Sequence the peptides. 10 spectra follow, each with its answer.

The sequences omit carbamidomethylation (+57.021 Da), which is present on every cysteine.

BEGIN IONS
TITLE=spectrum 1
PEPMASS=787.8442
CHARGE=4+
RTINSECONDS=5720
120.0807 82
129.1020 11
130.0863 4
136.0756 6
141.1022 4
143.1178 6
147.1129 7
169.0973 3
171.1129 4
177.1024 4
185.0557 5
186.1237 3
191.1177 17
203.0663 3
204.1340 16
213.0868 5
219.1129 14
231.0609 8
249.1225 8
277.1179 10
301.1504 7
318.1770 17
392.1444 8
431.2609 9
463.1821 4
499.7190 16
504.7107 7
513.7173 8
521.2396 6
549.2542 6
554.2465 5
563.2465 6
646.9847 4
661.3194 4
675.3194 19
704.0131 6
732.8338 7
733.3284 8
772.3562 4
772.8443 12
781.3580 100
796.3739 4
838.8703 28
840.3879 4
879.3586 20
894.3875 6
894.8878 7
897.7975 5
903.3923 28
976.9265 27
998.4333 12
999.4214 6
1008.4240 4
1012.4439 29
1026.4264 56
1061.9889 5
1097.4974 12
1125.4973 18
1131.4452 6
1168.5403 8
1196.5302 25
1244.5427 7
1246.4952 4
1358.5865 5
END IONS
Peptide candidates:
  DDGSSRGFGFVAFEDPDAAERACMELNGK, 90%
Mods: only the fixed ones; Molecular formula: C132H198N38O48S2; Cleavages seen: 14 of 28
Peak assignments:
  120.0807 imm(F)
  129.1020 y1-H2O+
  130.0863 y1-NH3+
  143.1178 int. VA-CO
  147.1129 y1+
  171.1129 int. VA
  186.1237 y2-H2O+
  191.1177 int. AF-CO
  203.0663 a2+
  204.1340 y2+
  213.0868 int. DP
  219.1129 int. AF
  231.0609 b2+
  249.1225 int. FE-CO
  277.1179 int. FE
  301.1504 y3-NH3+
  318.1770 y3+
  392.1444 int. FED
  431.2609 y4+
  463.1821 int. AFED
  504.7107 b10-H2O++
  513.7173 b10++
  521.2396 y14+++
  554.2465 b11-H2O++
  563.2465 b11++
  675.3194 y12++
  732.8338 y13++
  772.3562 y14-H2O++
  772.8443 y14-NH3++
  781.3580 y14++
  838.8703 y15++
  879.3586 b9+
  894.3875 y16-H2O++
  894.8878 y16-H2O++ isotope
  903.3923 y16++
  976.9265 y17++
  998.4333 a10+
  1008.4240 b10-H2O+
  1012.4439 y18++
  1026.4264 b10+
  1061.9889 y19++
  1097.4974 a11+
  1125.4973 b11+
  1168.5403 a12+
  1196.5302 b12+

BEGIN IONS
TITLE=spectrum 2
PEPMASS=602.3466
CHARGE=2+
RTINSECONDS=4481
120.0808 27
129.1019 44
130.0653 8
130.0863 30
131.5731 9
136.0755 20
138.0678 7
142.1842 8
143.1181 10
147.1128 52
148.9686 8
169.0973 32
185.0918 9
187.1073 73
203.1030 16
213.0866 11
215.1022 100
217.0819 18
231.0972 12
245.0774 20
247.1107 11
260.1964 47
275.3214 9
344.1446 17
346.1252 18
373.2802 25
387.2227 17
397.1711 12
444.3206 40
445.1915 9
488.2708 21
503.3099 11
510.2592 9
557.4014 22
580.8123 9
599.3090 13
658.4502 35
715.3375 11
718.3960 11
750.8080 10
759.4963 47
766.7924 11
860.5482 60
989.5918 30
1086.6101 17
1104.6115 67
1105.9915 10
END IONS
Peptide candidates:
  VDETTTLAILK, 99%
Mods: none; Molecular formula: C53H94N12O19; Cleavages seen: 10 of 10
Peak assignments:
  129.1019 y1-H2O+
  130.0863 y1-NH3+
  147.1128 y1+
  185.0918 int. TT-H2O
  187.1073 a2+
  203.1030 int. TT
  213.0866 int. ET-H2O
  215.1022 b2+
  217.0819 int. DE-CO
  231.0972 int. ET
  245.0774 int. DE
  260.1964 y2+
  344.1446 b3+
  346.1252 int. DET
  373.2802 y3+
  387.2227 int. TTLA
  444.3206 y4+
  445.1915 b4+
  557.4014 y5+
  658.4502 y6+
  759.4963 y7+
  860.5482 y8+
  989.5918 y9+
  1086.6101 y10-H2O+
  1104.6115 y10+

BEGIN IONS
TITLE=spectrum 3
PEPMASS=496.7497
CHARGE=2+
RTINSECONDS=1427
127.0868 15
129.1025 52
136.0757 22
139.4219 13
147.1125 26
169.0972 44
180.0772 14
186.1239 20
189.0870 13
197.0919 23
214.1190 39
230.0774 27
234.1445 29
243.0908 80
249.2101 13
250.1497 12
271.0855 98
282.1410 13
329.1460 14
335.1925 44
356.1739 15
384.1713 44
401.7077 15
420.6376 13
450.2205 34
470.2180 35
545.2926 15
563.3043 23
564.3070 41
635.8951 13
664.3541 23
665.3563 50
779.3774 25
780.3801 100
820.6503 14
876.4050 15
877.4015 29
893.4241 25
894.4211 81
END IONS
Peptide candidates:
  VNDTLDTSK, 99%
Mods: none; Molecular formula: C40H69N11O18; Cleavages seen: 8 of 8
Peak assignments:
  129.1025 y1-H2O+
  147.1125 y1+
  186.1239 a2+
  197.0919 b2-NH3+
  214.1190 b2+
  234.1445 y2+
  329.1460 b3+
  335.1925 y3+
  450.2205 y4+
  545.2926 y5-H2O+
  563.3043 y5+
  664.3541 y6+
  779.3774 y7+
  876.4050 y8-NH3+
  893.4241 y8+

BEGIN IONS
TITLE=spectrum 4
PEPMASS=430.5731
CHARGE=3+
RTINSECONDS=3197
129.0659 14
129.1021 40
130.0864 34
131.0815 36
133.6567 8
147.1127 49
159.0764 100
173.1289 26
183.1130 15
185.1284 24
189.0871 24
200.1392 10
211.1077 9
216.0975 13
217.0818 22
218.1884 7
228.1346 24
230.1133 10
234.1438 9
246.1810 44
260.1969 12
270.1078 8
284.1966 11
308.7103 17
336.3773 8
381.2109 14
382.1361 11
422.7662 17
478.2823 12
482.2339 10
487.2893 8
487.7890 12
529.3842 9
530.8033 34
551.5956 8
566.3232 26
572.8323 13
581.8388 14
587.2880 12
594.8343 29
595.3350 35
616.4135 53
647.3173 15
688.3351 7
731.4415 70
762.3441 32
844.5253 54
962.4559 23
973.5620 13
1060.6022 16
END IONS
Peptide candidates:
  TGASELDSRLLK, 99%
Mods: none; Molecular formula: C54H96N16O20; Cleavages seen: 10 of 11
Peak assignments:
  129.0659 int. GA
  129.1021 y1-H2O+
  130.0864 y1-NH3+
  131.0815 a2+
  147.1127 y1+
  159.0764 b2+
  189.0871 int. SE-CO
  216.0975 int. GAS
  217.0818 int. SE
  230.1133 b3+
  260.1969 y2+
  308.7103 y5++
  422.7662 y7++
  478.2823 y8-H2O++
  487.2893 y8++
  529.3842 y4+
  530.8033 y9++
  566.3232 y10++
  594.8343 y11++
  595.3350 y11++ isotope
  616.4135 y5+
  731.4415 y6+
  844.5253 y7+
  973.5620 y8+
  1060.6022 y9+

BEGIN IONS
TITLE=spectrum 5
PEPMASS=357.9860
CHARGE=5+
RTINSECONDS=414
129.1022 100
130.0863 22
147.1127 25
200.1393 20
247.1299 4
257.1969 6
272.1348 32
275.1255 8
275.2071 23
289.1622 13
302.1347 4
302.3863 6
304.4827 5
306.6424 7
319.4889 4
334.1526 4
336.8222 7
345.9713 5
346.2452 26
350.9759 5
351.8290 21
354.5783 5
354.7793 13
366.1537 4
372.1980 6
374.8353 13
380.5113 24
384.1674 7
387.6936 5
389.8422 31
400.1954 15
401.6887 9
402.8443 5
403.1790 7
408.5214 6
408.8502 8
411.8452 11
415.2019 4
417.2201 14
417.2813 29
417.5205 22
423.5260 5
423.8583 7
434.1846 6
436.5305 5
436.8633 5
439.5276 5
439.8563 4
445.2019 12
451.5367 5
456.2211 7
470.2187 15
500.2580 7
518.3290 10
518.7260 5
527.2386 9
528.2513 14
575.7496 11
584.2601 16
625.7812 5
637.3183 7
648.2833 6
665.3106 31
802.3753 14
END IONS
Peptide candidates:
  RDQQHHHNNTTAAKK, 90%
Mods: none; Molecular formula: C72H116N30O24; Cleavages seen: 13 of 14
Peak assignments:
  129.1022 y1-H2O+
  130.0863 y1-NH3+
  147.1127 y1+
  200.1393 int. AK
  247.1299 int. HH-CO
  257.1969 y2-H2O+
  272.1348 b2+
  275.1255 int. HH
  275.2071 y2+
  346.2452 y3+
  351.8290 b8+++
  354.5783 p-NH3^5
  366.1537 int. HNN
  372.1980 a3+
  389.8422 b9+++
  400.1954 b3+
  401.6887 b6++
  417.2813 y4+
  423.5260 b10+++
  423.8583 b10+++ isotope
  470.2187 b7++
  500.2580 a4+
  518.3290 y5+
  518.7260 b8-NH3++
  527.2386 b8++
  528.2513 b4+
  575.7496 b9-NH3++
  584.2601 b9++
  625.7812 b10-H2O++
  637.3183 a5+
  648.2833 b5-NH3+
  665.3106 b5+
  802.3753 b6+

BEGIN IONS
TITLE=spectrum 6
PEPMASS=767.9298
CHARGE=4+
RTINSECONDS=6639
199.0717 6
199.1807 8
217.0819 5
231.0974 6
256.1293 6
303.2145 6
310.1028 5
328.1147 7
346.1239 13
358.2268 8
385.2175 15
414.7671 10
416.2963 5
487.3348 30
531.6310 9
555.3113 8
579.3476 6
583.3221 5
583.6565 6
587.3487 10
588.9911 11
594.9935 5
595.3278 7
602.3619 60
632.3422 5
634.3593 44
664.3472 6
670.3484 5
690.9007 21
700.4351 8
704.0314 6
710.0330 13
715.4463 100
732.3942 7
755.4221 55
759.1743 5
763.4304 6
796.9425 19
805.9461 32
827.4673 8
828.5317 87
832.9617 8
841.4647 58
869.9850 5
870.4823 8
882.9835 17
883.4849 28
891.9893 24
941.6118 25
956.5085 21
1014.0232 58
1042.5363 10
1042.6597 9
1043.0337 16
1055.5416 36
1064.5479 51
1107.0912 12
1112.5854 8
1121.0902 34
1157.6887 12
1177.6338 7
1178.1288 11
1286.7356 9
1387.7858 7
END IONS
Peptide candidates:
  LRDLRIGTLNDIETATEDTLIIDALRK, 99%
Mods: none; Molecular formula: C132H230N38O45; Cleavages seen: 16 of 26
Peak assignments:
  199.0717 int. DT-H2O
  217.0819 int. DT
  231.0974 int. ET
  303.2145 y2+
  328.1147 int. TED-H2O
  346.1239 int. TED
  358.2268 y6++
  385.2175 b3+
  414.7671 y7++
  416.2963 y3+
  487.3348 y4+
  579.3476 y10++
  594.9935 b16+++
  595.3278 b16+++ isotope
  602.3619 y5+
  634.3593 b11++
  690.9007 b12++
  710.0330 b19+++
  715.4463 y6+
  755.4221 b13++
  763.4304 p-H2O++++
  796.9425 b14-H2O++
  805.9461 b14++
  828.5317 y7+
  841.4647 b15++
  882.9835 b16-H2O++
  883.4849 b16-H2O++ isotope
  891.9893 b16++
  941.6118 y8+
  956.5085 b17++
  1014.0232 b18++
  1042.6597 y9+
  1055.5416 b19-H2O++
  1064.5479 b19++
  1112.5854 b20-NH3++
  1121.0902 b20++
  1157.6887 y10+
  1177.6338 b21++
  1178.1288 b21++ isotope
  1286.7356 y11+
  1387.7858 y12+

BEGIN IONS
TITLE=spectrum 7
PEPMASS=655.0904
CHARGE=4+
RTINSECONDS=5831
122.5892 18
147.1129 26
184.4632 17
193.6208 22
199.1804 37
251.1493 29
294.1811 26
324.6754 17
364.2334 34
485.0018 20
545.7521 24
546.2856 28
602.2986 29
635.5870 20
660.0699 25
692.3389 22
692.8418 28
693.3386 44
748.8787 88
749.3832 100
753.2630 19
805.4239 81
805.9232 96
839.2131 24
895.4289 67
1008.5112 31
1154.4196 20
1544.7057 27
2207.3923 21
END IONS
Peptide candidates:
  IHLTNSDNIIIYEHIREDFFK, 90%
Mods: none; Molecular formula: C120H181N31O35; Cleavages seen: 9 of 20
Peak assignments:
  147.1129 y1+
  251.1493 b2+
  294.1811 y2+
  324.6754 b6-H2O++
  364.2334 b3+
  546.2856 y8++
  602.2986 y9-NH3++
  692.3389 y10++
  692.8418 y10++ isotope
  693.3386 y10++ 2nd isotope
  748.8787 y11++
  749.3832 y11++ isotope
  805.4239 y12++
  805.9232 y12++ isotope
  895.4289 b8+
  1008.5112 b9+

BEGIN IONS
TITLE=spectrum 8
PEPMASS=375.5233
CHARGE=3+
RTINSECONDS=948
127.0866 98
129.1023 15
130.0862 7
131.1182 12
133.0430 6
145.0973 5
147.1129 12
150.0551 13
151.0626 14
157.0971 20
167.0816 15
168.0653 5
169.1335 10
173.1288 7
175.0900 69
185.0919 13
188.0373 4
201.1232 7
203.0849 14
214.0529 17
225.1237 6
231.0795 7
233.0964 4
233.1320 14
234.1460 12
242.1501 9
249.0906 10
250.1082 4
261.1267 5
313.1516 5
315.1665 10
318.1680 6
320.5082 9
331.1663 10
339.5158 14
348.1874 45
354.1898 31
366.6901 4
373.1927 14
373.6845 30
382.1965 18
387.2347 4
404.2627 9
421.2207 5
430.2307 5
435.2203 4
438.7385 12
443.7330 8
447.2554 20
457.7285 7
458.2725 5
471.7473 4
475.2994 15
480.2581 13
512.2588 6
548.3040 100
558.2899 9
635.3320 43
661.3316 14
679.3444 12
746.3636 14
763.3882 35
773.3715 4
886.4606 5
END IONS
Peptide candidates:
  TM[+15.9949]IQCARTK, 99%
Mods: oxidation on M2; Molecular formula: C44H81N15O15S2; Cleavages seen: 7 of 8
Peak assignments:
  129.1023 y1-H2O+
  130.0862 y1-NH3+
  133.0430 imm(C(cam))
  147.1129 y1+
  185.0919 b2-CH4SO+
  231.0795 b2-H2O+
  249.0906 b2+
  318.1680 y5++
  354.1898 p-CH4SO+++
  373.1927 y6-H2O++
  373.6845 y6-NH3++
  382.1965 y6++
  387.2347 y3-NH3+
  404.2627 y3+
  430.2307 y7-NH3++
  438.7385 y7++
  458.2725 y4-NH3+
  475.2994 y4+
  480.2581 y8-CH4SO++
  512.2588 y8++
  635.3320 y5+
  746.3636 y6-NH3+
  763.3882 y6+

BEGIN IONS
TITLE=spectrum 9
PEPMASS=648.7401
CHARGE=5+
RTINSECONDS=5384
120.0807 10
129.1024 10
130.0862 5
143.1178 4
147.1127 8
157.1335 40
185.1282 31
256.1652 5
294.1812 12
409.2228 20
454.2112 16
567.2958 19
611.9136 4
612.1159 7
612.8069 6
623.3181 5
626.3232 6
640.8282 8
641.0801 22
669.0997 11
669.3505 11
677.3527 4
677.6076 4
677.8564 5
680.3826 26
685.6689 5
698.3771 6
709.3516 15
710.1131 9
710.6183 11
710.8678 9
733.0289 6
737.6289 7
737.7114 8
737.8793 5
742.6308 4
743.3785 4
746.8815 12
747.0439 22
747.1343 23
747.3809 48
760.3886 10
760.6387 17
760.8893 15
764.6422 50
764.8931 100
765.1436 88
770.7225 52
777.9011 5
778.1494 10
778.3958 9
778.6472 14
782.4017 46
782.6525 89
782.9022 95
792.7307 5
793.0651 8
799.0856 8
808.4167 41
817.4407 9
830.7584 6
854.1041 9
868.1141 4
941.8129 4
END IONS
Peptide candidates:
  LAAFMSAARGGDRDAAREHAALAIHLLCFK, 90%
Mods: only the fixed ones; Molecular formula: C141H227N45O39S2; Cleavages seen: 12 of 29
Peak assignments:
  120.0807 imm(F)
  129.1024 y1-H2O+
  130.0862 y1-NH3+
  147.1127 y1+
  157.1335 a2+
  185.1282 b2+
  256.1652 b3+
  294.1812 y2+
  409.2228 y6++
  454.2112 y3+
  567.2958 y4+
  611.9136 y28^5
  612.1159 y28^5 isotope
  680.3826 y5+
  685.6689 b20+++
  709.3516 b21+++
  747.0439 b22+++
  747.3809 b22+++ isotope
  770.7225 b23+++
  808.4167 b24+++
  817.4407 y6+
  854.1041 b25+++

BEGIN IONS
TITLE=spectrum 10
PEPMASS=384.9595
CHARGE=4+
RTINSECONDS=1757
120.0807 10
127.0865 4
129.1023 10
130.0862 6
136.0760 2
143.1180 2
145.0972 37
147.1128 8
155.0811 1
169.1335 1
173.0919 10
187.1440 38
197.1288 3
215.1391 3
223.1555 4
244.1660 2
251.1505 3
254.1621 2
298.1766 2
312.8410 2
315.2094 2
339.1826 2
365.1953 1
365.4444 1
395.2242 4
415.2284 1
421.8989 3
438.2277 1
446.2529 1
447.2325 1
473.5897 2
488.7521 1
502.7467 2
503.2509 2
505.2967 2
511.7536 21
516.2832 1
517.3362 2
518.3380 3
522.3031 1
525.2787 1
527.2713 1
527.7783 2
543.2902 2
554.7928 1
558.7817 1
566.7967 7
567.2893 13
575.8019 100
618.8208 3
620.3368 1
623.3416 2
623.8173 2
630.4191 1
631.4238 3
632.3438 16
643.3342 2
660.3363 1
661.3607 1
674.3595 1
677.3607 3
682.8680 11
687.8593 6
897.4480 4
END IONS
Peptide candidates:
  TATLPRGYGSTREK, 99%
Mods: none; Molecular formula: C65H109N21O22; Cleavages seen: 8 of 13
Peak assignments:
  129.1023 y1-H2O+
  130.0862 y1-NH3+
  136.0760 imm(Y)
  145.0972 a2+
  147.1128 y1+
  155.0811 b2-H2O+
  173.0919 b2+
  187.1440 int. TL-CO
  197.1288 int. TL-H2O
  215.1391 int. TL
  254.1621 int. PR
  339.1826 y6++
  415.2284 y3-NH3+
  421.8989 y11+++
  516.2832 y4-NH3+
  527.2713 y9++
  566.7967 y10-H2O++
  567.2893 y10-NH3++
  575.8019 y10++
  620.3368 y5+
  632.3438 y11++
  660.3363 y6-NH3+
  674.3595 y12-NH3++
  677.3607 y6+
  682.8680 y12++
  897.4480 y8+

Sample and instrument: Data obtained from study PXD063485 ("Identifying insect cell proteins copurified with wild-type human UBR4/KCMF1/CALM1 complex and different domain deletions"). Material from Trichoplusia ni was analysed. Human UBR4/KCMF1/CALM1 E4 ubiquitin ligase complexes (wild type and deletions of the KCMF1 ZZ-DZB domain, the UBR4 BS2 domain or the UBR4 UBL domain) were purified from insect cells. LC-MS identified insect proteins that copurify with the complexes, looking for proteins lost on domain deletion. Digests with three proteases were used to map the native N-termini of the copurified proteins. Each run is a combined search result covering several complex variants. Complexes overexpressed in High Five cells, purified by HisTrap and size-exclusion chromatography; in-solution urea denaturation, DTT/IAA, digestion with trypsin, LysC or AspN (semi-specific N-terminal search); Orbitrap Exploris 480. Conditions of this sample: strain: High Five cells; material: purified recombinant human UBR4/KCMF1/CALM1 complex with copurified insect proteins; extract: HisTrap affinity and size-exclusion purification. Protein cleavage by trypsin. The fragmentation method was HCD, and the measurements were made on Orbitrap Exploris 480.